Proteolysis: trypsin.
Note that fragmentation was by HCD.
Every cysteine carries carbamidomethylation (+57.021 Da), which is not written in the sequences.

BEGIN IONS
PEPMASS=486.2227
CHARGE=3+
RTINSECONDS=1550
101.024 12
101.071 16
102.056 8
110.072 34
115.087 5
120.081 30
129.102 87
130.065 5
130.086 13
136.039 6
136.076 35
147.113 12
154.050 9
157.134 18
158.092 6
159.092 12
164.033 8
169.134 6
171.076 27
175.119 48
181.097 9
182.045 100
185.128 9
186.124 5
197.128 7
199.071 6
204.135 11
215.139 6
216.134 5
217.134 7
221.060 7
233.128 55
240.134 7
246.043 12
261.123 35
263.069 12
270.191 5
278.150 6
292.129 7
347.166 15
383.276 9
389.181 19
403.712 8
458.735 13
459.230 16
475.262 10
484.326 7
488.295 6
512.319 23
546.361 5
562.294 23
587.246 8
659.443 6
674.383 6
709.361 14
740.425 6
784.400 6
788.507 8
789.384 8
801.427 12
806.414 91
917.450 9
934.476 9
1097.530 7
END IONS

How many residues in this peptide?
12 residues in total.

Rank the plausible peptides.
DM(ox)PYQPFSKGDR 99%

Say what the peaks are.
806.41 -> y7 | 175.12 -> y1 | 136.08 -> Y immonium | 120.08 -> F immonium | 562.29 -> y5 | 389.18 -> PYQ internal | 459.23 -> y8-NH3(2+) | 101.07 -> Q immonium | 347.17 -> y3 | 709.36 -> y6 | 458.74 -> y8-H2O(2+) | 263.07 -> b2 | 475.26 -> y4 | 934.48 -> y8 | 917.45 -> y8-NH3 | 587.25 -> b5-CH4SO | 789.38 -> y7-NH3 | 403.71 -> y7(2+) | 1097.53 -> y9 | 199.07 -> b2-CH4SO | 158.09 -> y1-NH3

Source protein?
Eukaryotic translation initiation factor 3 subunit D (EIF3D, O15371), residues 27 to 38.

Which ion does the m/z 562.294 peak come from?
That peak, m/z 562.294, is y5: the last 5 residues (SKGDR), charge 1+.